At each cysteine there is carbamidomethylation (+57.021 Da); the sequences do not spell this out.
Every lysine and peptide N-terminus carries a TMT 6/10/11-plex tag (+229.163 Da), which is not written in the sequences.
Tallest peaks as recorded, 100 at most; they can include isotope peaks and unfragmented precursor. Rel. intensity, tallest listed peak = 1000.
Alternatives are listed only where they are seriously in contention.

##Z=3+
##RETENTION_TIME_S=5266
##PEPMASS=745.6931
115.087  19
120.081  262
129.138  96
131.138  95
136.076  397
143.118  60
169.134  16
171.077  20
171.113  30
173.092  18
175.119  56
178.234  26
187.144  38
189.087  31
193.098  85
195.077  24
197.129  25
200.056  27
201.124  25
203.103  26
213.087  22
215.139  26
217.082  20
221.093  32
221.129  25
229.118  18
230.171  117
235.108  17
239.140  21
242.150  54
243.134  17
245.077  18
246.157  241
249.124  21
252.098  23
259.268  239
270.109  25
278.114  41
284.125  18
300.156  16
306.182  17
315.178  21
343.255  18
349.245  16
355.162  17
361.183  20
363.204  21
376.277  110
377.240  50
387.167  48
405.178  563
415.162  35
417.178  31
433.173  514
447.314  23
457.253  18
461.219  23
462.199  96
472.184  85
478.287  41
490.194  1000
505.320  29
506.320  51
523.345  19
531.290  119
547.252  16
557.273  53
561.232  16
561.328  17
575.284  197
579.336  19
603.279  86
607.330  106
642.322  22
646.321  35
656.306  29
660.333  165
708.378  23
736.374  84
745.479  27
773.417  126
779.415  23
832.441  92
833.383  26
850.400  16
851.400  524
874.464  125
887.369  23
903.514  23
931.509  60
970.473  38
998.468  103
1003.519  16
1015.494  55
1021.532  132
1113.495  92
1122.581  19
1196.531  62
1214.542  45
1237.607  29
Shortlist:
1) FTEEDFN[Deamidated]TFTIEGLDAR [99%]
Mods: deamidation on N7; Chemical formula: C97[13C]4H148N21[15N]O35; Monoisotopic mass: 2234.0582 Da; Precursor mass error: -0.3 ppm; Cleavages seen: 15 of 16; From protein: UPF0637 protein YktB (yktB, Q45498); Residues: 6-22; Species: Bacillus subtilis; Residues whose order the peaks leave open: G13-L14
Labelled peaks: 120.081 imm F, 129.138 reporter ion, 131.138 reporter ion, 175.119 y1, 230.171 whole tag, 246.157 y2, 300.156 internal IEG, 349.245 a1, 361.183 y3, 377.240 b1, 478.287 b2, 531.290 y5, 579.336 a3, 607.330 b3, 642.322 y6-18, 660.333 y6, 708.378 a4, 736.374 b4, 773.417 y7, 833.383 b5-18, 851.400 b5, 874.464 y8, 970.473 a6, 998.468 b6, 1003.519 y9-18, 1021.532 y9, 1113.495 b7, 1122.581 y10, 1196.531 b8-18, 1214.542 b8, 1237.607 y11

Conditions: The sample was obtained from Bacillus subtilis PY79. Sample details: strain: PY79; material: mature spores; extract: high pH reversed-phase peptide fraction; fraction: 1. The digesting enzyme was trypsin. The mass spectrometer used for acquisition was Orbitrap Fusion.